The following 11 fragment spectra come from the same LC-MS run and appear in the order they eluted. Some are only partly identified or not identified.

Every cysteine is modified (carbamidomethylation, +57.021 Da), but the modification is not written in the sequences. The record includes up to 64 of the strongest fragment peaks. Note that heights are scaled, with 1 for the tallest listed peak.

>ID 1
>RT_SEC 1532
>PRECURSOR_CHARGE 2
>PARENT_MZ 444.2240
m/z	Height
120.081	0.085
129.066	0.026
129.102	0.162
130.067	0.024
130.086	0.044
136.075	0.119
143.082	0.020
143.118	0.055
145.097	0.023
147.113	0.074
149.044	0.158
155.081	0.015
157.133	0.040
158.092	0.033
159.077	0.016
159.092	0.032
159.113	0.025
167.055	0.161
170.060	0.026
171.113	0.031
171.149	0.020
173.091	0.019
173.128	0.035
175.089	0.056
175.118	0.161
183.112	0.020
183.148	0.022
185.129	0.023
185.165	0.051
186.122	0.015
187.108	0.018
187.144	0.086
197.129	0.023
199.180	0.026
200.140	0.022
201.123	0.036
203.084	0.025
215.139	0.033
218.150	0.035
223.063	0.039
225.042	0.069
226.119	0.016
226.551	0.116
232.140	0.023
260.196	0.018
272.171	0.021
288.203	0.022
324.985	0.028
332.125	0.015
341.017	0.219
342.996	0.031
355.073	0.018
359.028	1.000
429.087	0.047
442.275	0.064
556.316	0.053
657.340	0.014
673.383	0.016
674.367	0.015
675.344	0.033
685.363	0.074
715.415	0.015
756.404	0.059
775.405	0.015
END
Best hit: MAENPLGR (confidence 90%)
Annotation:
mz,ion
175.118,y1
232.140,y2
442.275,y4
556.316,y5
685.363,y6
756.404,y7
203.084,b2
332.125,b3
158.092,y1-NH3
175.089,a2

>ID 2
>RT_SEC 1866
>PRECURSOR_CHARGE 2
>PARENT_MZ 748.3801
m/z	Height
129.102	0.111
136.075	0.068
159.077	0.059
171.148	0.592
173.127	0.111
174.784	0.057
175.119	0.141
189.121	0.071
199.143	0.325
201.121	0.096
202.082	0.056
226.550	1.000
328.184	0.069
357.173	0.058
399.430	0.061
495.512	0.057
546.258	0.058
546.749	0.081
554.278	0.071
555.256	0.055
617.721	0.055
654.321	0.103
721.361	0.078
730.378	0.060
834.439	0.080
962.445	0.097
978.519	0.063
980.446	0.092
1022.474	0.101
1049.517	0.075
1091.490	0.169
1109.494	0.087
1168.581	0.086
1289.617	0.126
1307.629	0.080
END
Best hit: VVEGAQHLGSAGNSIG (confidence 90%)
Annotation:
mz,ion
189.121,y2
1168.581,y13
199.143,b2
328.184,b3
721.361,b7
834.439,b8
978.519,b10
1049.517,b11
1307.629,b14
654.321,b14++
1289.617,b14-H2O
171.148,a2
357.173,internal VEGA

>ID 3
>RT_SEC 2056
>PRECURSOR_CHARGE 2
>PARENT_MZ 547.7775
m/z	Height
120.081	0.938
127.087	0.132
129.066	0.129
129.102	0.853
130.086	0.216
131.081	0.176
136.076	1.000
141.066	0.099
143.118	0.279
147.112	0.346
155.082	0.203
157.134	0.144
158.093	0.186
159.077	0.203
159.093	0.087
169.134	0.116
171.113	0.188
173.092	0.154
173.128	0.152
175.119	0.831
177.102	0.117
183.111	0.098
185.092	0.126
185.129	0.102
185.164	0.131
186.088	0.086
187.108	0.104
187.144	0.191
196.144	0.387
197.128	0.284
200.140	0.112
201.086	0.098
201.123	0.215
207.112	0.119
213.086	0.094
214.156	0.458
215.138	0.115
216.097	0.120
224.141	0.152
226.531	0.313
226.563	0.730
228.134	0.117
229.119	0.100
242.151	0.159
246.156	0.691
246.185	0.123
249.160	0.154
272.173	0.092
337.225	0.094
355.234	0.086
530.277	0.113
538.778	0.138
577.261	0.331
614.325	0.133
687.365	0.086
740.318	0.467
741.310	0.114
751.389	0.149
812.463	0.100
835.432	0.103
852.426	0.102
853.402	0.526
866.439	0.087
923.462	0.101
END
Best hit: QLLYTDDAR (confidence 99%)
Annotation:
mz,ion
175.119,y1
246.156,y2
577.261,y5
740.318,y6
853.402,y7
242.151,b2
355.234,b3
158.093,y1-NH3
224.141,b2-H2O
337.225,b3-H2O
214.156,a2
538.778,parent-H2O++
136.076,Imm-Y

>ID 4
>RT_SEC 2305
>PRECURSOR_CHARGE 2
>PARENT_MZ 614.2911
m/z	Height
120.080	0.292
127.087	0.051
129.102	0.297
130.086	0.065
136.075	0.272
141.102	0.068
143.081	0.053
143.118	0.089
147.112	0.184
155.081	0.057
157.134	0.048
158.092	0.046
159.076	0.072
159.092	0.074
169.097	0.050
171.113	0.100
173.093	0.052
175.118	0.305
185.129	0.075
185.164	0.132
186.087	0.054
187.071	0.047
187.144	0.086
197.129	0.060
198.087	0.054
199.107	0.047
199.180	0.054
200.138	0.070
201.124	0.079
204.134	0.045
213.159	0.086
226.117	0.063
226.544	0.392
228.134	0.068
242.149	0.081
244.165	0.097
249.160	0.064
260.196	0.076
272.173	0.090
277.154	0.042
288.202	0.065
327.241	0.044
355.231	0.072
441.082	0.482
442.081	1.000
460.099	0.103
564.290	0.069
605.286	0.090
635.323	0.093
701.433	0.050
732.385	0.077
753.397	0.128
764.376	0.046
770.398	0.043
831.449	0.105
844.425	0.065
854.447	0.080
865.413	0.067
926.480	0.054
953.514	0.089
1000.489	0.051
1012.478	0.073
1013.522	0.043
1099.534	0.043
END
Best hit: QSFTEAGFGQR (confidence 99%)
Annotation:
mz,ion
175.118,y1
564.290,y5
635.323,y6
764.376,y7
865.413,y8
1012.478,y9
1099.534,y10
158.092,y1-NH3
198.087,b2-H2O
605.286,parent-H2O++
120.080,Imm-F

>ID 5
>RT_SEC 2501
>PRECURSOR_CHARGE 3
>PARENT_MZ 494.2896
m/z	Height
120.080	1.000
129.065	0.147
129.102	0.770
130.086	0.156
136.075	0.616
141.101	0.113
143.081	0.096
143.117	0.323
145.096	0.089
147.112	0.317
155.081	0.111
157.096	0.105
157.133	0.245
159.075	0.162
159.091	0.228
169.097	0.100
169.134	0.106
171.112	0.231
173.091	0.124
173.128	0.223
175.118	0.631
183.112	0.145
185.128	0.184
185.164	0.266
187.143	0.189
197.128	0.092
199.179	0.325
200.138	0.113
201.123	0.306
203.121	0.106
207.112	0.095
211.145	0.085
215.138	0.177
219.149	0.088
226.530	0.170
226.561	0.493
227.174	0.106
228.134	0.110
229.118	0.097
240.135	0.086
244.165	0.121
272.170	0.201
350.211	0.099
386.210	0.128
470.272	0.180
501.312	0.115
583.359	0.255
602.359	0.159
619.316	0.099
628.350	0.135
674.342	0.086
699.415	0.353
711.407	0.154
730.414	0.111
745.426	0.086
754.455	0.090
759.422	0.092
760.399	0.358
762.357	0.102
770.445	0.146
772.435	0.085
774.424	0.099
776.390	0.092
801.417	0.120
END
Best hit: RALELQAPTVVQR (confidence 99%)
Annotation:
mz,ion
175.118,y1
501.312,y4
602.359,y5
699.415,y6
350.211,y6++
770.445,y7
470.272,b4
583.359,b5
711.407,b6

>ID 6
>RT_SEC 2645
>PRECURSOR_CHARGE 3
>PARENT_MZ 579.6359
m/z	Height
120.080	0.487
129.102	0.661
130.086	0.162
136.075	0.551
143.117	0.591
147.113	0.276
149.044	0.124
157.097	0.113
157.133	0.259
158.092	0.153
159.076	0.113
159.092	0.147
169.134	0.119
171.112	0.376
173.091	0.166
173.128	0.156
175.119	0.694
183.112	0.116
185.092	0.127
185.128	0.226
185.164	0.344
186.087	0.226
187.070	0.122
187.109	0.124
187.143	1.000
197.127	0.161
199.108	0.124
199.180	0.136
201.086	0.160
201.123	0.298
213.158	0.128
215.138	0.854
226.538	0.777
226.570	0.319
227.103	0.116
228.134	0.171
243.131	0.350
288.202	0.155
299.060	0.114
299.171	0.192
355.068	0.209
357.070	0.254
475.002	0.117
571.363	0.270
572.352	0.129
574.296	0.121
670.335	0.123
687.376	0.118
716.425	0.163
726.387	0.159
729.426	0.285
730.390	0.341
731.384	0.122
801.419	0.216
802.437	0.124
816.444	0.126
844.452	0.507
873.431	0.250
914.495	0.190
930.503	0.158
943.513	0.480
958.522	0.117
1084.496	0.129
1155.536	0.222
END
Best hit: AVINAIADQDHATLER (confidence 90%)
Annotation:
mz,ion
175.119,y1
726.387,y6
1084.496,y9
1155.536,y10
670.335,y12++
171.112,b2
158.092,y1-NH3
143.117,a2

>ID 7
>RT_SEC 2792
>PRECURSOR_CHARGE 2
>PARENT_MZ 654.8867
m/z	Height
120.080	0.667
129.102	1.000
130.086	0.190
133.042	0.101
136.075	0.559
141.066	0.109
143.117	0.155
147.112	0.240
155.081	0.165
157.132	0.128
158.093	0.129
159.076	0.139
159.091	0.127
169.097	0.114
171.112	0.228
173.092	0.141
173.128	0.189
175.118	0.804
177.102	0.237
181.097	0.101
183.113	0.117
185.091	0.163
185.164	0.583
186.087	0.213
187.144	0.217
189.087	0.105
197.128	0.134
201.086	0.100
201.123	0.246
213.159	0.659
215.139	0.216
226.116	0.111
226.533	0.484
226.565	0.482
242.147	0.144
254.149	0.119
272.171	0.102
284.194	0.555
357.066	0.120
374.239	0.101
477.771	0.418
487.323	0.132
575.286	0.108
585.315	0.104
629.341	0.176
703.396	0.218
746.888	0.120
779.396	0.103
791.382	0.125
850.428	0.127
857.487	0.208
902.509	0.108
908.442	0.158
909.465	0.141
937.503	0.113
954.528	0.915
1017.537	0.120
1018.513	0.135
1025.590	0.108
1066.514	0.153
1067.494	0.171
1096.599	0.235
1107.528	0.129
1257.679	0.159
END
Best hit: LVAAPGNGAAIGGLK (confidence 99%)
Annotation:
mz,ion
147.112,y1
374.239,y4
487.323,y5
857.487,y10
954.528,y11
477.771,y11++
1025.590,y12
1096.599,y13
213.159,b2
284.194,b3
129.102,y1-H2O
130.086,y1-NH3
937.503,y11-NH3
185.164,a2
242.147,internal VAA

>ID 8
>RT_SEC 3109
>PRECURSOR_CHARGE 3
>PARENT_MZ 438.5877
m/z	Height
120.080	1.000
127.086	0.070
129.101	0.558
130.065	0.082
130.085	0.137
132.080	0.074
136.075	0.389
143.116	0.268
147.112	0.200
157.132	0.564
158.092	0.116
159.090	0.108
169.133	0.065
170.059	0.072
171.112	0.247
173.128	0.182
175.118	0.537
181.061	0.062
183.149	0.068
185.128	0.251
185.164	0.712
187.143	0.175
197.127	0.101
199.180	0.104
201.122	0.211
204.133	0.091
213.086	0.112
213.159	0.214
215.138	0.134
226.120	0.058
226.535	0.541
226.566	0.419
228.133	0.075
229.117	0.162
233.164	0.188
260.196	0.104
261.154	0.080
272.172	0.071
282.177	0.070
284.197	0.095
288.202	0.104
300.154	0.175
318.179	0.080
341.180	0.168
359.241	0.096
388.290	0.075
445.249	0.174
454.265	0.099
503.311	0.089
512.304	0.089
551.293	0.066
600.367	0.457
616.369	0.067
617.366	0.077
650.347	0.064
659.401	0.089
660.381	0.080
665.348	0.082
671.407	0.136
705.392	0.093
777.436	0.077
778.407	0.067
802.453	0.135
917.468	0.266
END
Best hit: VIALDMAPDKLK (confidence 99%)
Annotation:
mz,ion
147.112,y1
260.196,y2
388.290,y3
503.311,y4
600.367,y5
671.407,y6
802.453,y7
917.468,y8
551.293,y10++
213.159,b2
284.197,b3
512.304,b5
129.101,y1-H2O
130.085,y1-NH3
185.164,a2
300.154,internal ALD
341.180,internal PDK
454.265,internal PDKL

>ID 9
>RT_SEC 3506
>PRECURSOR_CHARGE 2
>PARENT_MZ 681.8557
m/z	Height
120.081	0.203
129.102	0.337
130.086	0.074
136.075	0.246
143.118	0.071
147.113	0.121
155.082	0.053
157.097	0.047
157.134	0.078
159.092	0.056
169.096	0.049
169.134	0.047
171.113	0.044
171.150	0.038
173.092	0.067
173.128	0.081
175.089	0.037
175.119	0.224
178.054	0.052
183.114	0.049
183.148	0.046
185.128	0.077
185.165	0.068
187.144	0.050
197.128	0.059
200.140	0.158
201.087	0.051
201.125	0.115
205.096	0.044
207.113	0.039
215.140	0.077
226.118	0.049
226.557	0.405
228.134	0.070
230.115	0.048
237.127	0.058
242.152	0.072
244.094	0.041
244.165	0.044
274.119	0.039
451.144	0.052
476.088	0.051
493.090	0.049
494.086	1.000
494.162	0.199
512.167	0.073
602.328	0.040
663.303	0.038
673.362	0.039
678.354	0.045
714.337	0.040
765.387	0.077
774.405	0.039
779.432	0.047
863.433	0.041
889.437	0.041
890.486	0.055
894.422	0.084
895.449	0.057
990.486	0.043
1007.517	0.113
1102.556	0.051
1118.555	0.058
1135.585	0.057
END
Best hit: NIQLEYGAEIGR (confidence 85%) / NLQLEYGAEIGR (confidence 15%)
These differ only by I and L, which have the same mass.
Annotation, assuming the first:
mz,ion
175.119,y1
602.328,y6
765.387,y7
894.422,y8
1007.517,y9
1135.585,y10
228.134,b2
889.437,b8
990.486,y9-NH3
1118.555,y10-NH3
200.140,a2
136.075,Imm-Y

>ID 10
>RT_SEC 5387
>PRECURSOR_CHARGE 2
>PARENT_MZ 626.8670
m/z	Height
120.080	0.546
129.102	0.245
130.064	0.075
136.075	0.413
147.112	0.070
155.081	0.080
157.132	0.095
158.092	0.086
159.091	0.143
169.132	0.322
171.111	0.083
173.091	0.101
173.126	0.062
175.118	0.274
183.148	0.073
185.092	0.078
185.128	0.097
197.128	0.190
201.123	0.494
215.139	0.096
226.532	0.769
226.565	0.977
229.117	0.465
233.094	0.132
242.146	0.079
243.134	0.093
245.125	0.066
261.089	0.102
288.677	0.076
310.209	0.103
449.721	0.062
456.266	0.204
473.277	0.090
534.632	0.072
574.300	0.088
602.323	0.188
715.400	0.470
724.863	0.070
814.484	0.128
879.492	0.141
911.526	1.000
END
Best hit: DLLPVLEQVAR (confidence 50%) / DLIPVLEQVAR (confidence 50%)
These differ only by I and L, which have the same mass.
Annotation, assuming the first:
mz,ion
175.118,y1
473.277,y4
602.323,y5
715.400,y6
911.526,y8
456.266,y8++
229.117,b2
158.092,y1-NH3
201.123,a2
310.209,internal LPV

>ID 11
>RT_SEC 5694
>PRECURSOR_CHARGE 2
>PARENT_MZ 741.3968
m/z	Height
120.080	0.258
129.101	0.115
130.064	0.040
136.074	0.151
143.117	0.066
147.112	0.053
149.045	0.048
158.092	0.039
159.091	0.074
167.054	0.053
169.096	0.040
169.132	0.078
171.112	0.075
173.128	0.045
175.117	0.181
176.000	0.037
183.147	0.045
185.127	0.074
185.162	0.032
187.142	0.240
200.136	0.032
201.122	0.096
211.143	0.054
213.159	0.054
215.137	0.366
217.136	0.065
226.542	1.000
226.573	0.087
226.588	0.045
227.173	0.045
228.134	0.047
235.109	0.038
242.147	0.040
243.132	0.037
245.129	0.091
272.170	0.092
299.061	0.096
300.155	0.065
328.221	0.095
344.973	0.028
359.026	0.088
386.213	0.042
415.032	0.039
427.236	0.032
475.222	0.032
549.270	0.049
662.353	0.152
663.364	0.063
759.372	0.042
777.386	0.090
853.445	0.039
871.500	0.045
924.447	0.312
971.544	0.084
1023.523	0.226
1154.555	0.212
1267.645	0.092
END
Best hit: TLIMVFDIYNPR (confidence 99%)
Annotation:
mz,ion
175.117,y1
272.170,y2
386.213,y3
549.270,y4
662.353,y5
777.386,y6
924.447,y7
1023.523,y8
1154.555,y9
1267.645,y10
215.137,b2
328.221,b3
158.092,y1-NH3
759.372,y6-H2O
187.142,a2
217.136,internal IM-CO
227.173,internal LI
245.129,internal IM
120.080,Imm-F
136.074,Imm-Y

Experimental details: Proteins were digested with trypsin. MS/MS acquired on Orbitrap Exploris 480.